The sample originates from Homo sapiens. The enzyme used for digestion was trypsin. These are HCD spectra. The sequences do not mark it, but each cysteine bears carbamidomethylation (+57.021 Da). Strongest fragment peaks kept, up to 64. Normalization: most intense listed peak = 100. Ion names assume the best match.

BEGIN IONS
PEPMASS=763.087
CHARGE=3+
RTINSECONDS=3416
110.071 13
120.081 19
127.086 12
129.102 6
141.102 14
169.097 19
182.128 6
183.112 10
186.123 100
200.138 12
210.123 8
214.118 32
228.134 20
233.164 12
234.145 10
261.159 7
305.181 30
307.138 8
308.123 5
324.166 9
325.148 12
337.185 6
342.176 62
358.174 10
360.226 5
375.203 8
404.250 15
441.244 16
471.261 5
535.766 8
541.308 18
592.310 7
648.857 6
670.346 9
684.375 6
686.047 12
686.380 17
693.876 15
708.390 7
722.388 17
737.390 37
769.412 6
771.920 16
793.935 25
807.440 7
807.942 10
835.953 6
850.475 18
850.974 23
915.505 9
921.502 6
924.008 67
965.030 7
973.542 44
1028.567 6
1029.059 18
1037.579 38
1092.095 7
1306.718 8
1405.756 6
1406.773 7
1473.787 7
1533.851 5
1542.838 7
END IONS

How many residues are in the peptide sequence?
The peptide is 21 residues long.

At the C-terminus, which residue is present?
Residue: lysine (K).

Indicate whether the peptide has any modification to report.
No reportable modification.

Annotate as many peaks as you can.
a2 186.123, y17^2 924.008, b3 342.176, y18^2 973.542, y19^2 1037.579, y14^2 737.390, b2 214.118, y3 305.181, y15^2 793.935, y16^2+i 850.974, int. VQ 228.134, immonium F 120.081, y5 541.308, y16^2 850.475, y19-NH3^2 1029.059, b4 441.244, y13^2 693.876, y4 404.250, immonium H 110.071, int. VQ-CO 200.138, int. FL-CO 233.164, b3-NH3 325.148, y2 234.145, b3-H2O 324.166, y6 670.346, int. QVF 375.203, int. FL 261.159, y14 1473.787, y18-NH3^2 965.030, y7 769.412, y19-H2O^2 1028.567, b13 1405.756, y1-H2O 129.102, b6-NH3 684.375, int. VFL 360.226

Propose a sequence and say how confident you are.
NVQVFLISGGFRSIVEHVASK
Estimated probability: 99%
Other contenders: none in contention